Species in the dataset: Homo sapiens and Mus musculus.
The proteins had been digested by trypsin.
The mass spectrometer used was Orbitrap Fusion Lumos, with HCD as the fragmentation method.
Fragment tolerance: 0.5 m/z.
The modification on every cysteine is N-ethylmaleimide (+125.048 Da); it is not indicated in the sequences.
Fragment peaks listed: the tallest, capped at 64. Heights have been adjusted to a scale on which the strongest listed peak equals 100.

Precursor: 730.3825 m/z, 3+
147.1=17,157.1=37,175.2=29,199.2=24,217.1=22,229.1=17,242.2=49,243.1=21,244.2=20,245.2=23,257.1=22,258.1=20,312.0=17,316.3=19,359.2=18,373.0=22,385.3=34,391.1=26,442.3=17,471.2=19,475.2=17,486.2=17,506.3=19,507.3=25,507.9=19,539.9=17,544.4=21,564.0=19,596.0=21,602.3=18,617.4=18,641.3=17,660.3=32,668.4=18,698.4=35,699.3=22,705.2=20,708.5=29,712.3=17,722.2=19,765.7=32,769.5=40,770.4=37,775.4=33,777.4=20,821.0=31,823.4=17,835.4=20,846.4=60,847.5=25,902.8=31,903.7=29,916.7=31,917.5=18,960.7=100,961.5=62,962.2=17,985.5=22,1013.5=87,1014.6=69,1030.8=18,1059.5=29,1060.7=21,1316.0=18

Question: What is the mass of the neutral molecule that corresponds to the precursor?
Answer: First m/z − 1.00728, then × 3: 2188.126 Da.

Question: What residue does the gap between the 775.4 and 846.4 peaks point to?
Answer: The spacing comes out at 71.0. That corresponds to alanine (A), residue mass 71.0.

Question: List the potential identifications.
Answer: (ac)-NLDFQDVLDKLADMGIAIR (confidence 0.90); ALYENMLVELPFAGFFLSK (confidence 0.05)
The evidence is split between these peptides.

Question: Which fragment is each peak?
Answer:
157.1: b1
175.2: y1
242.2: a2
359.2: y3
385.3: b3
544.4: y10++
602.3: y11++ or y16+++
660.3: b5 or y6
765.7: y14++ or b13++
775.4: y7
846.4: y8
847.5: y8 iso1
902.8: y16++
960.7: y17++

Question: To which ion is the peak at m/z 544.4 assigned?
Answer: mz=544.4; ion=y10++; description=the last 10 residues (KLADMGIAIR), charge 2+

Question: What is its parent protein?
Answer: RNA-splicing ligase RtcB homolog (RTCB, Q9Y3I0, Homo sapiens), residues 442 to 460; it is shared, with other genes numbering 1.

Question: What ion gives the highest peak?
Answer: The signal at m/z 960.7 corresponds to y17++, namely the last 17 residues (DFQDVLDKLADMGIAIR), charge 2+.

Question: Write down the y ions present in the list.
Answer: y1, y3, y7, y8, y10, y16 and y17.